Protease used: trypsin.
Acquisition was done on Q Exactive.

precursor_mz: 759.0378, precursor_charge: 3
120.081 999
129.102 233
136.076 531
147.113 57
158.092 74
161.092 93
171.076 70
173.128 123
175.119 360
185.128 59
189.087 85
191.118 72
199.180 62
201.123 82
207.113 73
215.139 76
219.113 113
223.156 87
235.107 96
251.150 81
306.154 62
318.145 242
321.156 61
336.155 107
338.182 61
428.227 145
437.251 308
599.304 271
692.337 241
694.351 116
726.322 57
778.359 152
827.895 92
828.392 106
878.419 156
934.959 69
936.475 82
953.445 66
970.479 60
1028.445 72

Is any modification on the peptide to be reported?
Modifications to report: none.

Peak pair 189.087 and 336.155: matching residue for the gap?
Difference 147.068, in line with phenylalanine (F) (residue mass 147.068).

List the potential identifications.
TSFALTVGDADNIDRFDVYR, very strong, 99%

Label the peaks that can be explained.
120.081: imm. F; 136.076: imm. Y; 158.092: y1-NH3; 161.092: a2; 171.076: b2-H2O; 173.128: internal-TV-CO; 175.119: y1; 185.128: internal-AL; 189.087: b2; 191.118: internal-FA-CO; 201.123: internal-TV; 207.113: internal-SF-CO; 215.139: internal-LT; 219.113: internal-FA; 235.107: internal-SF; 318.145: b3-H2O; 321.156: y2-NH3; 336.155: b3; 338.182: y2; 428.227: y6^2+; 437.251: y3; 599.304: y9^2+; 692.337: y11^2+; 778.359: y13^2+; 827.895: y14^2+; 828.392: y14^2+ iso1; 878.419: y15^2+; 934.959: y16^2+; 953.445: y7-NH3; 970.479: y7
Probably co-isolated: HISGLEGIEYFSNTYQEMR (3+), giving 251.150: b2; 694.351: b7; 726.322: y5; 936.475: b9; 1028.445: y8